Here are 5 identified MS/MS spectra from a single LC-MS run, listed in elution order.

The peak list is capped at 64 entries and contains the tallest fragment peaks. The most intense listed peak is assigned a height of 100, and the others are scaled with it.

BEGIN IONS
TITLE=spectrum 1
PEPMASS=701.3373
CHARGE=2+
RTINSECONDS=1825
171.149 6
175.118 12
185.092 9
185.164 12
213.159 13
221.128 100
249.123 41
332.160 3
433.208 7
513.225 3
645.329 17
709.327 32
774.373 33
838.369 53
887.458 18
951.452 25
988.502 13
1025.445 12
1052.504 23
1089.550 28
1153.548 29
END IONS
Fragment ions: 175.118 y(1), 709.327 y(6), 838.369 y(7), 951.452 y(8), 1052.504 y(9), 1153.548 y(10), 249.123 b(2), 645.329 y(6)-CH4SO, 774.373 y(7)-CH4SO, 887.458 y(8)-CH4SO, 988.502 y(9)-CH4SO, 1089.550 y(10)-CH4SO, 332.160 b(3)-H2O, 433.208 b(4)-H2O, 221.128 a(2)
Candidate sequences: {"TFTTLETM(+15.99)TNAR": "98%"}
Mods: oxidation on M8
Calculated mass: 1400.6606 Da
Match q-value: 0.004

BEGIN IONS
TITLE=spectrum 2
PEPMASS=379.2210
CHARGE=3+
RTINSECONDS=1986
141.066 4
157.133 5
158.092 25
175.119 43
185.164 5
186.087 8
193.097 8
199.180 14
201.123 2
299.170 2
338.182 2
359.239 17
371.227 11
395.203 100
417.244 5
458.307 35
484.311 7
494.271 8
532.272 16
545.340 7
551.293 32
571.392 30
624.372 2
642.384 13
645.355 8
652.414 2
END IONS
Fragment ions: 175.119 y(1), 338.182 y(2), 395.203 y(3), 494.271 y(4), 551.293 y(5), 371.227 b(3), 484.311 b(4), 642.384 b(6), 158.092 y(1)-NH3, 624.372 b(6)-H2O
Candidate sequences: {"KLELTGVGYR": "99%"}
Mods: none
Calculated mass: 1134.6397 Da
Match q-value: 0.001

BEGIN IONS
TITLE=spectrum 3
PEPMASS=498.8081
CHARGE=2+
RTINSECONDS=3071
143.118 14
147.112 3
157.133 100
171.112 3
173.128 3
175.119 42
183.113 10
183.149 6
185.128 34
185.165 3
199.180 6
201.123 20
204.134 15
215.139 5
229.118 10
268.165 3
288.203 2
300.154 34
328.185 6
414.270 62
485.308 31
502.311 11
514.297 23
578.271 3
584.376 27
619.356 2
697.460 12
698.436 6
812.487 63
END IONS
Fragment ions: 147.112 y(1), 204.134 y(2), 414.270 y(4), 485.308 y(5), 584.376 y(6), 697.460 y(7), 812.487 y(8), 185.128 b(2), 300.154 b(3), 157.133 a(2), 143.118 int. VA-CO, 171.112 int. VA, 201.123 int. ID-CO, 229.118 int. ID, 268.165 int. VAP, 328.185 int. DLV
Candidate sequences: {"AIDLVAPIGK": "98%"}
Mods: none
Calculated mass: 995.6015 Da
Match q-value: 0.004

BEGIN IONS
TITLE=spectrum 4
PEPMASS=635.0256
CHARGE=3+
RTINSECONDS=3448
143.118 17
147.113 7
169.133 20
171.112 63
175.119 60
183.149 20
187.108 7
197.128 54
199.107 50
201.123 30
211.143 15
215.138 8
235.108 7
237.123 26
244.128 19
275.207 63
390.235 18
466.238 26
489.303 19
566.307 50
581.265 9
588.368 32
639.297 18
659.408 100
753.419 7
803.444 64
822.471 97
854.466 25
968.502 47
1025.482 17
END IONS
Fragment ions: 147.113 y(1), 275.207 y(2), 390.235 y(3), 489.303 y(4), 588.368 y(5), 659.408 y(6), 822.471 y(7), 803.444 y(15)^2, 197.128 b(2), 753.419 b(8), 854.466 b(9), 968.502 b(10), 187.108 y(3)-NH3^2, 169.133 a(2), 143.118 int. AV-CO, 171.112 int. AV, 199.107 int. PT, 201.123 int. SL, 215.138 int. LT, 235.108 int. YA, 244.128 int. DK
Candidate sequences: {"VPTPTGSLTNLYAVVDKK": "99%"}
Mods: none
Calculated mass: 1902.0462 Da
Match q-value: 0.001

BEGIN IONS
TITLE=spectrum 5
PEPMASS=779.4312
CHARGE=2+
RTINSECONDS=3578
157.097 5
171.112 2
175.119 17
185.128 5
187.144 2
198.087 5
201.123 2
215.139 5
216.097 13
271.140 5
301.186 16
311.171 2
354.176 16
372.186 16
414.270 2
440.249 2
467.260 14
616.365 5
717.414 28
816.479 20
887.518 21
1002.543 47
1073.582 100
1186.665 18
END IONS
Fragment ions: 301.186 y(3), 414.270 y(4), 616.365 y(6), 717.414 y(7), 816.479 y(8), 887.518 y(9), 1002.543 y(10), 1073.582 y(11), 1186.665 y(12), 157.097 b(2), 271.140 b(3), 372.186 b(4), 354.176 b(4)-H2O, 467.260 b(5)-H2O, 171.112 int. AV, 185.128 int. LA, 187.144 int. TL-CO, 198.087 int. NT-H2O, 201.123 int. VT, 215.139 int. TL, 216.097 int. NT
Candidate sequences: {"GVNTLADAVTTTLGPK": "99%"}
Mods: none
Calculated mass: 1556.8410 Da
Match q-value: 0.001

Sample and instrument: The proteins had been digested by trypsin. The mass spectrometer was Q Exactive HF.